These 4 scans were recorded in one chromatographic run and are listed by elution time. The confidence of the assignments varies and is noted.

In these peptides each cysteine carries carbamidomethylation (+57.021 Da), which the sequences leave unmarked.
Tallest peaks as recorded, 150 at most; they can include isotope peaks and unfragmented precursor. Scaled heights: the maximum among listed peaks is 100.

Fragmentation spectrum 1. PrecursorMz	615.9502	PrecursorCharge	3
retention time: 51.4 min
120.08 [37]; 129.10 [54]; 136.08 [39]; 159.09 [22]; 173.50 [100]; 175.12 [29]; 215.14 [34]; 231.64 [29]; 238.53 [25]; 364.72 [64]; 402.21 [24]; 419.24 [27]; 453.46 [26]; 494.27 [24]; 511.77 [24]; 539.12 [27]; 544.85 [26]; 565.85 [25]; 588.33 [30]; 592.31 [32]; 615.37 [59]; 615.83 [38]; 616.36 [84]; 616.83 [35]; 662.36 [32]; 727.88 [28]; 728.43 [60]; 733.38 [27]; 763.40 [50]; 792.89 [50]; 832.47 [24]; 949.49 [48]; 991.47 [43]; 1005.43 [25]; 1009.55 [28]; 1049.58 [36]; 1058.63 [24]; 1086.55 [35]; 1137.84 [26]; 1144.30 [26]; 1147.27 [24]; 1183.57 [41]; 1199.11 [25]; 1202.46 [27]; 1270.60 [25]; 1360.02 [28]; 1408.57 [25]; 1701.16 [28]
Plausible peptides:
#1 TCSGEQPHWTGSVPFR	99%
Modified residues: only the fixed ones; Error: +1.3 ppm; Explained intensity: 23%; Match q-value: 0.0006
Assignments: 763.40 = y7, 792.89 = y14 2+, 949.49 = y8, 120.08 = imm. F, 1086.55 = y9, 592.31 = y10 2+, 662.36 = y6, 175.12 = y1, 419.24 = y3, 402.21 = y3-NH3, 159.09 = imm. W

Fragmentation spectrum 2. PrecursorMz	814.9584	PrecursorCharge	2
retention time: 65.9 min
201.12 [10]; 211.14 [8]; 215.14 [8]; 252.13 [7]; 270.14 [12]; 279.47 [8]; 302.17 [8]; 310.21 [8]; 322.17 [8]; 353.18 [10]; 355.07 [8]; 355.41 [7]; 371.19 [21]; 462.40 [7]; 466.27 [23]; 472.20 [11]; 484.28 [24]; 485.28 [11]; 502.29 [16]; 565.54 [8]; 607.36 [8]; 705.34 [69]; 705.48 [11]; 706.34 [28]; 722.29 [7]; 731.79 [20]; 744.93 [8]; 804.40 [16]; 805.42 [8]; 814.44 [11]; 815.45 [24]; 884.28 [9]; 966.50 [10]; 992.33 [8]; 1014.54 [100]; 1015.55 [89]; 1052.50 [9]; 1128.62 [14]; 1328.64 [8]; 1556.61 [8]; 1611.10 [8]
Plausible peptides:
#1 ISSLTLPIVPSSEASK	90%
Modified residues: none; Error: -0.6 ppm; Explained intensity: 63%; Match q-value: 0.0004
Assignments: 1014.54 = y10, 1015.55 = y10 isotope, 705.34 = y7, 706.34 = y7 isotope, 484.28 = b5-H2O, 371.19 = internal-VPSS, 502.29 = b5, 804.40 = y8, 270.14 = b3-H2O, 472.20 = internal-PSSEA, 485.28 = b5-H2O isotope, 201.12 = b2, 302.17 = internal-SLT, 211.14 = internal-LP, 310.21 = internal-PIV, 215.14 = internal-LT

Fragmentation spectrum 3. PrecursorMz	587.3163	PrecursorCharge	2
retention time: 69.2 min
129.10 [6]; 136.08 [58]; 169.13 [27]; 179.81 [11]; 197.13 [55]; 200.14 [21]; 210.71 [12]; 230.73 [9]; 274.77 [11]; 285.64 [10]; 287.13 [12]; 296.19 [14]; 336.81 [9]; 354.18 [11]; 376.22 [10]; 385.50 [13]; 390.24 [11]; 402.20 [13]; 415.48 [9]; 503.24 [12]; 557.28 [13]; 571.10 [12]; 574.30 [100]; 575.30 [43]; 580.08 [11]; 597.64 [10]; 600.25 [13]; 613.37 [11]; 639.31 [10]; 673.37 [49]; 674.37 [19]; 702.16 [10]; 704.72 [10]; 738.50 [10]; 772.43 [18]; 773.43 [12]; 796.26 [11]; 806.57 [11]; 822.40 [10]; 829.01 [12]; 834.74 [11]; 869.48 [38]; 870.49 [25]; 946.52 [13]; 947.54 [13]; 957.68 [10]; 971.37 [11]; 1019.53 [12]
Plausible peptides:
#1 KASDLVEFHK	60%
Assignments: 200.14 = b2, 772.43 = y6, 402.20 = b4, 773.43 = y6 isotope, 129.10 = y1-H2O

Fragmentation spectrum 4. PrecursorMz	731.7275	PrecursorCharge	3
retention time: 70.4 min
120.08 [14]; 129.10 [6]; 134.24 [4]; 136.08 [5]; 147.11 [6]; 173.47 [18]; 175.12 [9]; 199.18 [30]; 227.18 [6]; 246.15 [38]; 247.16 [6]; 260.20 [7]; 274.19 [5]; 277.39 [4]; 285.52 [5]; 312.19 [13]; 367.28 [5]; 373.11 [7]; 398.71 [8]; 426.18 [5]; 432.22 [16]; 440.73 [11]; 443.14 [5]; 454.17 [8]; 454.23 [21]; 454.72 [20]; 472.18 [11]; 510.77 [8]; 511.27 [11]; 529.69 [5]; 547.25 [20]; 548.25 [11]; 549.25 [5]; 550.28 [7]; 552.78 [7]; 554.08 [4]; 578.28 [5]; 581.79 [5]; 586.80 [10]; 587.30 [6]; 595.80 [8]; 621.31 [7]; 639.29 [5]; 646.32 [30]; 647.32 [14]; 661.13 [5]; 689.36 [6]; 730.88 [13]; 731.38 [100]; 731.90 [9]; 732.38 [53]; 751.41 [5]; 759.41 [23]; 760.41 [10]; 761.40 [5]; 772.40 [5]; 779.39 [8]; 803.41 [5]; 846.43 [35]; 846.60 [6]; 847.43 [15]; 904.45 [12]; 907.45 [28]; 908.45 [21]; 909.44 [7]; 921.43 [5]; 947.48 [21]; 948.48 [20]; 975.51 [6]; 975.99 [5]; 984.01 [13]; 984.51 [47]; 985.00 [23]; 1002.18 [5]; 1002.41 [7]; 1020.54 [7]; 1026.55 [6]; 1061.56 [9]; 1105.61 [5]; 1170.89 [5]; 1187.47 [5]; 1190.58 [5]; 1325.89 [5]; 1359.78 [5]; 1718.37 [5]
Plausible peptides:
#1 LIPPFHAASAQLTSLVDADAR	90%
Modified residues: none; Error: +0.8 ppm; Explained intensity: 34%; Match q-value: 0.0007
Assignments: 246.15 = y2, 846.43 = y8, 646.32 = y6, 199.18 = a2, 759.41 = y7, 947.48 = y9, 948.48 = y9 isotope, 547.25 = y5, 432.22 = y4, 847.43 = y8 isotope, 647.32 = y6 isotope, 120.08 = imm. F, 984.01 = y19 2+, 548.25 = y5 isotope, 760.41 = y7 isotope, 175.12 = y1, 550.28 = internal-PPFHA, 621.31 = internal-PPFHAA, 227.18 = b2, 247.16 = y2 isotope, 975.51 = y19-NH3 2+, 549.25 = y5 2nd isotope

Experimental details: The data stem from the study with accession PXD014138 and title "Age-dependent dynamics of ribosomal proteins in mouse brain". Derived from Mus musculus. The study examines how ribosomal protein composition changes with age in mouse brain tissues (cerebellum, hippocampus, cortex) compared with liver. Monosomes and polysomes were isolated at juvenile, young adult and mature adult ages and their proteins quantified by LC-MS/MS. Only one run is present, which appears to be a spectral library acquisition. Ribosome-enriched fractions briefly run into 1D SDS gel, reduced (DTT), alkylated (iodoacetamide), in-gel trypsin digested; nano-LC on 500 mm x 75 µm C18 column (Ultimate 3000) with Orbitrap Fusion, DDA and DIA acquisition. Recorded for this sample: strain: CD-1 IGS. Digested with trypsin. Acquired on Orbitrap Fusion.